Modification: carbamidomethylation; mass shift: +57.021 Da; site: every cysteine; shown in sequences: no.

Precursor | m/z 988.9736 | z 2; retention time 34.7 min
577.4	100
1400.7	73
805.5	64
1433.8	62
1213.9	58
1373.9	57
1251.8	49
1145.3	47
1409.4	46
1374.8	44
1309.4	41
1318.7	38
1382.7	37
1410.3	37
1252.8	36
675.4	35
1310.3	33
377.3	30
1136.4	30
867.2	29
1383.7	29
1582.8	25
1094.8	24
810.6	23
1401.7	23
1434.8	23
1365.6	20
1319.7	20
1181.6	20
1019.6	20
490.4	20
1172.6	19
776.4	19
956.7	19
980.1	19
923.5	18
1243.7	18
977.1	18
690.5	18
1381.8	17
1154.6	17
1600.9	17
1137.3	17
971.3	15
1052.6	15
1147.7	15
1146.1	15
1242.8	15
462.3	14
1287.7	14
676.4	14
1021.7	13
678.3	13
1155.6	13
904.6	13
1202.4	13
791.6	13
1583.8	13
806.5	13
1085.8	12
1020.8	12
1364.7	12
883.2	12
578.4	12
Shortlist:
- DELSVDGNQDVDISITTR: very strong, 99%
PTMs: none
Precursor error: -0.4 ppm
Bonds covered: 12 of 17
What each peak is: 377.3 [y3], 490.4 [y4], 577.4 [y5], 690.5 [y6], 805.5 [y7], 904.6 [y8], 1019.6 [y9], 1147.7 [y10], 1318.7 [y12], 1433.8 [y13], 810.6 [y15++], 867.2 [y16++], 1172.6 [b11], 1287.7 [b12], 1400.7 [b13], 1600.9 [b15], 1243.7 [y11-H2O], 1154.6 [b11-H2O], 1382.7 [b13-H2O], 1582.8 [b15-H2O], 980.1 [parent-H2O++], 578.4 [y5 iso1], 806.5 [y7 iso1], 1020.8 [y9 iso1], 1155.6 [b11-H2O iso1], 1319.7 [y12 iso1], 1401.7 [b13 iso1], 1434.8 [y13 iso1]

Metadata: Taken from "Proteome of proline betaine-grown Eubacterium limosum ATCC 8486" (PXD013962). Material from Eubacterium limosum was analysed. Conditions of this sample: strain: ATCC 8486; material: cells; medium: defined medium with 50 mM proline betaine; treatment: growth substrate proline betaine. Protease for the digest: trypsin. The experiment used Orbitrap Fusion as its mass spectrometer. Fragments were measured at unit resolution, so match them within 0.5 m/z.